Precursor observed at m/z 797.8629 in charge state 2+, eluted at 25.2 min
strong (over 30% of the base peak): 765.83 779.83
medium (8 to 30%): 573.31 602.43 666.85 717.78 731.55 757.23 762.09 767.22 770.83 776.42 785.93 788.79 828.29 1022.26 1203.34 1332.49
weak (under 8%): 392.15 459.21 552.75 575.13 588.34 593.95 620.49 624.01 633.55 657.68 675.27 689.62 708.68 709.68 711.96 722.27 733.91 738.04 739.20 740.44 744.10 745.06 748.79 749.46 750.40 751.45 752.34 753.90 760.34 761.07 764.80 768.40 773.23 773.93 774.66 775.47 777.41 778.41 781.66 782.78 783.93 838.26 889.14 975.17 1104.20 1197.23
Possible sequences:
#1 [TMT6plex]-QTNPSAM[Oxidation]EVEED	very high
Modifications: a TMT 6/10/11-plex tag on the N-terminus and oxidation on M7; Formula: C61[13C]4H104N15[15N]O28S; Theoretical neutral mass: 1593.7031 Da; Source protein: Transitional endoplasmic reticulum ATPase (VCP, P55072); Organism: Homo sapiens; Measured neutral mass: 1593.711 Da; Termini: one end was not made by the enzyme
Explained peaks: y3 at 392.15, y6 at 767.22, y7 at 838.26, y9 at 1022.26, b2 at 459.21, b3 at 573.31, b5 at 757.23, b6 at 828.29, b9 at 1203.34, b10 at 1332.49, b5-H2O at 739.20, precursor-H2O 2+ at 788.79, y6 isotope at 768.40

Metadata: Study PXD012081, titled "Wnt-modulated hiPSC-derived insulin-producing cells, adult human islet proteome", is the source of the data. Derived from Homo sapiens. Sample conditions: run type: fraction series; material: hiPSC-derived pancreatic endocrine cells and adult pancreatic islets (mixed in TMT pool); extract: basic pH reversed-phase peptide fraction. Proteins were digested with trypsin. Note that the data were acquired on Orbitrap Fusion with CID fragmentation. Fragment masses are of low resolution, good to about 0.5 m/z.